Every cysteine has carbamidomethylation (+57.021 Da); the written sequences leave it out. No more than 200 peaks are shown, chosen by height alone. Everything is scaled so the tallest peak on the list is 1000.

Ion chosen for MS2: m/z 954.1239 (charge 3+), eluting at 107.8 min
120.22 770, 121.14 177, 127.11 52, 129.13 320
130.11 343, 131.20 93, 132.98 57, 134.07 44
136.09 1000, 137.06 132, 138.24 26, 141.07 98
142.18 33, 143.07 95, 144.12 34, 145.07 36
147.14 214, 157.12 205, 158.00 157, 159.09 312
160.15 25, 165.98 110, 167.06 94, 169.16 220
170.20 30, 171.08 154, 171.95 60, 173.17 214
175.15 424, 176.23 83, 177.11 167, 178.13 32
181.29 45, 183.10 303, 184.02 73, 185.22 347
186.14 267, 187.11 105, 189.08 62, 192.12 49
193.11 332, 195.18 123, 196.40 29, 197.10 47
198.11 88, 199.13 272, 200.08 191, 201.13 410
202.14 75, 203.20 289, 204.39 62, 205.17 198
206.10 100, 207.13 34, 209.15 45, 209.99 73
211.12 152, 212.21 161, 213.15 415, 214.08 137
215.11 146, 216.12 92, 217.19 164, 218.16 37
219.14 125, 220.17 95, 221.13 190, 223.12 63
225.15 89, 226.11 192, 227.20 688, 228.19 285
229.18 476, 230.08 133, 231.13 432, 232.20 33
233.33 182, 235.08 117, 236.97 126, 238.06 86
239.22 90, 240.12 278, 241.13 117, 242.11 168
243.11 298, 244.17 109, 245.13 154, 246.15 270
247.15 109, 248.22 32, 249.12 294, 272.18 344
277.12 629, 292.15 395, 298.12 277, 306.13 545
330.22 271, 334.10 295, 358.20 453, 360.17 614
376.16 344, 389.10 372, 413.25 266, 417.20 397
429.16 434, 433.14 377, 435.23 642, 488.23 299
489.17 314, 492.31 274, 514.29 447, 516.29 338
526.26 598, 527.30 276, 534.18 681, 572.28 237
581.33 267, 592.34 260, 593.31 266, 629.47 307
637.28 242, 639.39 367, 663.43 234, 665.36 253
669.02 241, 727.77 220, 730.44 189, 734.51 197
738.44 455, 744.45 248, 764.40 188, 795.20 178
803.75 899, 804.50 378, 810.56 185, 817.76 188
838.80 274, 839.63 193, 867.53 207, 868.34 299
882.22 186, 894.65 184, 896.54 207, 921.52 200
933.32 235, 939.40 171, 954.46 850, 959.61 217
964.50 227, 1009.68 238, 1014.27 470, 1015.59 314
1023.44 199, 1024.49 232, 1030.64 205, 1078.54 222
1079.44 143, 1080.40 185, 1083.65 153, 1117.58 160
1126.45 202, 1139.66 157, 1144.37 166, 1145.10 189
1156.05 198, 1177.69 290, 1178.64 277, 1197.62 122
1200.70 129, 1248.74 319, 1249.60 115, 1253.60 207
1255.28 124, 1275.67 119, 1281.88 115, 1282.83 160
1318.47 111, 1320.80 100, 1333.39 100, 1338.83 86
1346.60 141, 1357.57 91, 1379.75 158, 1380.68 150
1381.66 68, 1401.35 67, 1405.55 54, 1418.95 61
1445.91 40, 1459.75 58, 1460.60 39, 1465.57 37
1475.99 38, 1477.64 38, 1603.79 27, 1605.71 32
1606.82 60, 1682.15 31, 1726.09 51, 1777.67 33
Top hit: TGFEVMVEAGYAPEMAYFEVLHELK
How sure: firm
Alternative assignments: none close
PTMs: none
Elemental formula: C132H194N28O39S2
Calculated mass: 2859.3499 Da
Precursor mass error: -0.0 ppm
Cleavages seen: 18 of 24
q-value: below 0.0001
Protein: Ketol-acid reductoisomerase (NADP(+)) (ilvC, A0QUX8)
Order not fixed by the main ion series: T1-G2, E8-A9, G10-Y11, P13-E14, Y17-F18, E23-L24
Labelled peaks:
  136.09 imm Y
  803.75 y_13++
  120.22 imm F
  534.18 b_5+
  435.23 b_4+
  526.26 y_4+
  306.13 b_3+
  738.44 y_6+
  417.20 b_4-H2O+
  389.10 y_3+
  639.39 y_5+
  129.13 y_1-H2O+
  1248.74 y_10+
  159.09 b_2+
  243.11 y_2-NH3+
  1177.69 y_9+
  527.30 y_4+ 13C
  838.80 y_14++
  665.36 b_6+
  637.28 a_6+
  964.50 b_9+
  147.14 y_1+
  867.53 y_7+
  764.40 b_7+
  1379.75 y_11+
  1380.68 y_11+ 13C
  1249.60 y_10+ 13C
  141.07 b_2-H2O+
  1357.57 b_24++
  1605.71 y_13+

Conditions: The sample was sourced from Mycolicibacterium smegmatis. Proteolytic enzyme: trypsin. Acquisition instrument: Orbitrap Fusion. Fragment masses are of low resolution, good to about 0.5 m/z.